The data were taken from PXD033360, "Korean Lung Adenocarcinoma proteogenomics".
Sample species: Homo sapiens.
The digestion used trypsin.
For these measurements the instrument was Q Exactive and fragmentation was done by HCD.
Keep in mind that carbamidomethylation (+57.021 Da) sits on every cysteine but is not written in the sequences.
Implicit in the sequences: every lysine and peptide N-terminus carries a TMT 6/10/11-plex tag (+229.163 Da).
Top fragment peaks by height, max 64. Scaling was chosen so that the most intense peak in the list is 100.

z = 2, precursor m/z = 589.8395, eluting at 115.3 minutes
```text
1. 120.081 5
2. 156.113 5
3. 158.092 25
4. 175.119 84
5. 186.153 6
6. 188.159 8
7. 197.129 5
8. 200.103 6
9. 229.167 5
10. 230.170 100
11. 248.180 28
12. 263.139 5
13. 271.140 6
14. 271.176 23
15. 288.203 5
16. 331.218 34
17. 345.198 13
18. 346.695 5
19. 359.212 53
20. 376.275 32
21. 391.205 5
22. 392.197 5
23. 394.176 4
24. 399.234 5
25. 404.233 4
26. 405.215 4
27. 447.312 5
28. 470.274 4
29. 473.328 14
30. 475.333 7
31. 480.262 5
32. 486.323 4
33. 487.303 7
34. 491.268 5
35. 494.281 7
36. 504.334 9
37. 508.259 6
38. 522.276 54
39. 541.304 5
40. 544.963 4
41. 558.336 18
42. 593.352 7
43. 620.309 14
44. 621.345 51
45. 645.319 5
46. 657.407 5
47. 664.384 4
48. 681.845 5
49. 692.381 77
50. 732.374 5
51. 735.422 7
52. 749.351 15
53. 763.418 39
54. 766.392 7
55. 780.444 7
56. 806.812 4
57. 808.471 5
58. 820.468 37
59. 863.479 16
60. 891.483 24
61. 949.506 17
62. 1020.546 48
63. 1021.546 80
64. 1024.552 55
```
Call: EYVAAQLR
How sure: 99%
Mods: only the fixed ones
Elemental formula: C50[13C]4H88N13[15N]O15
Calculated mass: 1177.6658 Da
Error: -1.2 ppm
Explained intensity: 61%
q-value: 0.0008
From protein: Scaffold attachment factor B2 (SAFB2, Q14151)
Measured neutral mass: 1177.664 Da
Order not shown by the fragments: none
Marked peaks: 158.092: y1-NH3, 175.119: y1, 200.103: int. AQ, 230.170: whole tag, 263.139: int. YV, 271.140: int. AAQ, 271.176: y2-NH3, 288.203: y2, 331.218: a1, 359.212: b1, 399.234: y3-NH3, 405.215: int. YVAA, 470.274: y4-NH3, 487.303: y4, 494.281: a2, 522.276: b2, 541.304: y5-NH3, 558.336: y5, 593.352: a3, 621.345: b3, 657.407: y6, 664.384: a4, 692.381: b4, 735.422: a5, 763.418: b5, 820.468: y7, 863.479: a6, 891.483: b6